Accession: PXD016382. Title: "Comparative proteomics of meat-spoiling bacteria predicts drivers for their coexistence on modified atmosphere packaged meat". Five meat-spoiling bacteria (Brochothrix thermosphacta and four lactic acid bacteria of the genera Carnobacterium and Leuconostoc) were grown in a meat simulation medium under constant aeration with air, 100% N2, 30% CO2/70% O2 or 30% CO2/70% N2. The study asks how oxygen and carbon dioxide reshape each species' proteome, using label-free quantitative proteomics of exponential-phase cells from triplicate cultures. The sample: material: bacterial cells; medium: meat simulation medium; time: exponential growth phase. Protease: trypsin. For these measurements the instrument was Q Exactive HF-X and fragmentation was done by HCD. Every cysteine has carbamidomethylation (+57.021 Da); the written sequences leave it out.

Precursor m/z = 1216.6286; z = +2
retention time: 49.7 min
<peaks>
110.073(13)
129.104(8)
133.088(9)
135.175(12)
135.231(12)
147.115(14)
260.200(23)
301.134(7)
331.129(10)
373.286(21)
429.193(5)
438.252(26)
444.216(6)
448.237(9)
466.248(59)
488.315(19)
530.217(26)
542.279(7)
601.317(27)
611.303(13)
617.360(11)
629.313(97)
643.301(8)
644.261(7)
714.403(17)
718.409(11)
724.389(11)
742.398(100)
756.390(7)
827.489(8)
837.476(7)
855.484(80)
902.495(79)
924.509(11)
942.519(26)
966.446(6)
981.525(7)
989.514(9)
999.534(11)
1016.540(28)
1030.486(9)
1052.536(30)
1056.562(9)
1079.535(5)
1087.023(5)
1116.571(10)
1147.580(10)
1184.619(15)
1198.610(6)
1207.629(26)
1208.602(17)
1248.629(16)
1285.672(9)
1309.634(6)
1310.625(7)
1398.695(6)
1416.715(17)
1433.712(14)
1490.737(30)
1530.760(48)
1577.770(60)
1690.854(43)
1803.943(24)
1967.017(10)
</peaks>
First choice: SLGAHYIISGGQTMNPSTEDILK - confident, 99%
Elemental formula: C105H170N28O36S
Bond coverage: 19 of 22
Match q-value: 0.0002
Neutral mass: 2431.243 Da
Order not fixed by the main ion series: S1-L2, G3-A4, P16-S17
Peak identities:
110.073 H immonium
129.104 y1-H2O
147.115 y1
260.200 y2
301.134 internal HY
373.286 y3
429.193 internal GAHY
438.252 a5
448.237 b5-H2O
466.248 b5
488.315 y4
530.217 internal PSTED
601.317 a6
611.303 b6-H2O
617.360 y5
629.313 b6
643.301 internal PSTEDI
714.403 a7
718.409 y6
724.389 b7-H2O
742.398 b7
827.489 a8
837.476 b8-H2O
855.484 b8
902.495 y8
924.509 b9-H2O
942.519 b9
981.525 b10-H2O
999.534 b10
1016.540 y9
1030.486 b20++
1052.536 y19++
1056.562 b11
1079.535 y20-NH3++
1087.023 b21++
1116.571 y21++
1147.580 y10
1184.619 b12
1207.629 p-H2O++
1248.629 y11
1285.672 b13
1398.695 b14-H2O
1416.715 b14
1433.712 y13
1490.737 y14
1530.760 b15
1577.770 y15
1690.854 y16
1803.943 y17
1967.017 y18